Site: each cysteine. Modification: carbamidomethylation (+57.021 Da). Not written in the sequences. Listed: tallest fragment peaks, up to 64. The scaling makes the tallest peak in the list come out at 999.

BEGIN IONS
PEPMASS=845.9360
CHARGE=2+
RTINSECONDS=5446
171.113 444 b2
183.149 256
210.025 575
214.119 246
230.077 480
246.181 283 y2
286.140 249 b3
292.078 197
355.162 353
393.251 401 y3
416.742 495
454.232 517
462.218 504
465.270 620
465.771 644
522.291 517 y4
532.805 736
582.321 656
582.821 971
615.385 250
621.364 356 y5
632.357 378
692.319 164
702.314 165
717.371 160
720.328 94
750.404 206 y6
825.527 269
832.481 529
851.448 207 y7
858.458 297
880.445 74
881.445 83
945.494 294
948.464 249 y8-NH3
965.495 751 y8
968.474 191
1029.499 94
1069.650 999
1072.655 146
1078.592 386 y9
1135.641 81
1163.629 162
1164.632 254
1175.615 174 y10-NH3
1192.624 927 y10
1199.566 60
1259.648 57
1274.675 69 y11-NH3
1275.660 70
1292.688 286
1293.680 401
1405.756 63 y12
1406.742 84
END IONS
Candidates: {"GLDNVNINTEVEFVK": "99%"}
Modified residues: none | Explained intensity: 29% | Bonds covered: 11 of 14 | From protein: Complement C5 isoform X1 (c5, A0A1S3PRG9) | Organism: Salmo salar

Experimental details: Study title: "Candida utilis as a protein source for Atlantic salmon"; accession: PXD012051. Sample: Salmo salar. Recorded for this sample: material: blood plasma. Digestion was done with trypsin. Measurements were performed with Q Exactive as the instrument.